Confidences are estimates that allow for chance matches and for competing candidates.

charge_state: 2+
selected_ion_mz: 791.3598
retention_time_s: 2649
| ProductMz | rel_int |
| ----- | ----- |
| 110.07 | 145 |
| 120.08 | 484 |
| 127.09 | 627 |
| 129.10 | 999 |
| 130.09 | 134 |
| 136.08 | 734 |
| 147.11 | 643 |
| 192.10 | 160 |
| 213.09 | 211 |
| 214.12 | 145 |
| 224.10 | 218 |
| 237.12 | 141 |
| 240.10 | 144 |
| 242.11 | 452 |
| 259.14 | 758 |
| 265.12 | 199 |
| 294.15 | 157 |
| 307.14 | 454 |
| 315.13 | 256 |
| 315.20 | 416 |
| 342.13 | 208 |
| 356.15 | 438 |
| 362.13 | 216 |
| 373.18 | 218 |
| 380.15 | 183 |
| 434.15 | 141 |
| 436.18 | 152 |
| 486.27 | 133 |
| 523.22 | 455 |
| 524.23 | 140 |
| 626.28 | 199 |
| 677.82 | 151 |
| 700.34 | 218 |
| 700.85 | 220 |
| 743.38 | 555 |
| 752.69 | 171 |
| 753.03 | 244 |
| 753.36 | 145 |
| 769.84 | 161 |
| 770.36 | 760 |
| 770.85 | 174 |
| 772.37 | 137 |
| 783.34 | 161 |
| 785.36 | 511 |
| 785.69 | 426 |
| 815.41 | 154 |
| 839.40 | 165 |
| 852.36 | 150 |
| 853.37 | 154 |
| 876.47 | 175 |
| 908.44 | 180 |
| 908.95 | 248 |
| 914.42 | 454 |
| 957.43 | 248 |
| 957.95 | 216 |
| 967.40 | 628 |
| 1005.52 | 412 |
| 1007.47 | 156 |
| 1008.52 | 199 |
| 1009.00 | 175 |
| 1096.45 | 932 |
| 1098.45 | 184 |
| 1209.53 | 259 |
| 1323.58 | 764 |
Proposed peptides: {"[+43.0058]-SKNLEDDTLSEC[+57.0215]K": "99%"}
Molecular formula: C62H104N18O28S; Monoisotopic mass: 1580.6988 Da; Matched intensity: 39%; From protein: Zinc finger protein 638 (ZNF638, Q14966); Position in protein: 641-653; Species: Homo sapiens; Neutral mass: 1580.705 Da; Residues the ladder does not order: S1-K2, D7-L9
Fragment assignments: y1 147.11 | y2 307.14 | y3 436.18 | y4 523.22 | y7 852.36 | y8 967.40 | y9 1096.45 | y10 1209.53 | y11 1323.58 | b2 259.14 | b3 373.18 | b4 486.27 | y1-H2O 129.10 | y1-NH3 130.09 | b2-NH3 242.11 | b3-NH3 356.15 | y7 13C 853.37

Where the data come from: The analysed material came from Homo sapiens. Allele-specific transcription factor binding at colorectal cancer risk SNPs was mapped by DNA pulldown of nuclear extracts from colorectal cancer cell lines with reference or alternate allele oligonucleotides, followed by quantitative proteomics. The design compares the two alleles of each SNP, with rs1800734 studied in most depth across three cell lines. Sample details: strain: LoVo. Digested with trypsin. Spectra were acquired by HCD fragmentation.